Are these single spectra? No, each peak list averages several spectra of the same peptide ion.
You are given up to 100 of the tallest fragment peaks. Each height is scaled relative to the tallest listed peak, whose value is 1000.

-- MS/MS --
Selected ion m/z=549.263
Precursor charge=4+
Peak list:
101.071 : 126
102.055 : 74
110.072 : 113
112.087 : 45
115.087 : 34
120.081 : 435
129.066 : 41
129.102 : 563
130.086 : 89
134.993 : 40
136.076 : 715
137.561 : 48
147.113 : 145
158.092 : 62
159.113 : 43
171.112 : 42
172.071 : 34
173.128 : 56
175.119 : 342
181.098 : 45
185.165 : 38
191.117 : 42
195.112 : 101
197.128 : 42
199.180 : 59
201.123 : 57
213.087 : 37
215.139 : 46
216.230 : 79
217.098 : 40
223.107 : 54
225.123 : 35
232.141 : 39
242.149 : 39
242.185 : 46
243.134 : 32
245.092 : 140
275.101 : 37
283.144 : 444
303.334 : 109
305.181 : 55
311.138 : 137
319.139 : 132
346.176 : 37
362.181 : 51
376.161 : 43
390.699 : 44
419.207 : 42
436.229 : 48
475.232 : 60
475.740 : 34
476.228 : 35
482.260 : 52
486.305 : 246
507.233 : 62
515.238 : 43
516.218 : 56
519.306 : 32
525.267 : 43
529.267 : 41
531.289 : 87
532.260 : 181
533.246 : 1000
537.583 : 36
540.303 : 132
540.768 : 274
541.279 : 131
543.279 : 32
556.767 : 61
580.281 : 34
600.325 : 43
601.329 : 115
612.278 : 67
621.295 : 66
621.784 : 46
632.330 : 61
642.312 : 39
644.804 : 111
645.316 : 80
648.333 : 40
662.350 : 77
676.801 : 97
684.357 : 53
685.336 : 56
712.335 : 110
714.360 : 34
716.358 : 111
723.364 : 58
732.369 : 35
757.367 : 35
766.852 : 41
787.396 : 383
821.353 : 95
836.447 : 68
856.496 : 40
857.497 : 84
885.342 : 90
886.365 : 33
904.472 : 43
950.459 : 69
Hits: {"LKEYQYQEVKGPFM(+15.99)M(+15.99)DR": 0.99}
Mods: oxidation on M14 and oxidation on M15
Molecular formula: C97H148N24O30S2
Theoretical neutral mass: 2193.0235 Da
Intensity explained: 38%
Cleavages seen: 9 of 16
Protein: Threonine--tRNA ligase (thrS, P0A8M3)
Location: 285-301
Organism: Escherichia coli
Order not shown by the fragments: L1-K2, E3-Q5, G11-P12, F13-D16
Fragment ions:
* 101.071 = Imm-Q
* 102.055 = Imm-E
* 112.087 = Imm-R-NH3
* 120.081 = Imm-F
* 136.076 = Imm-Y
* 158.092 = y1-NH3
* 175.119 = y1
* 242.185 = b2
* 475.232 = y8-CH4SO++
* 475.740 = y8-CH4SO++ 13C
* 507.233 = y8++
* 533.246 = b8-NH3++
* 556.767 = y9++
* 612.278 = y10-H2O++
* 621.295 = y10++
* 645.316 = b5-NH3
* 662.350 = b5
* 676.801 = y11-NH3++
* 685.336 = y11++
* 723.364 = b12-H2O++
* 732.369 = b12++
* 766.852 = y12++
* 821.353 = y7-CH4SO
* 885.342 = y7

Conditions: Taxonomy: Escherichia coli. Which fragmentation method? HCD.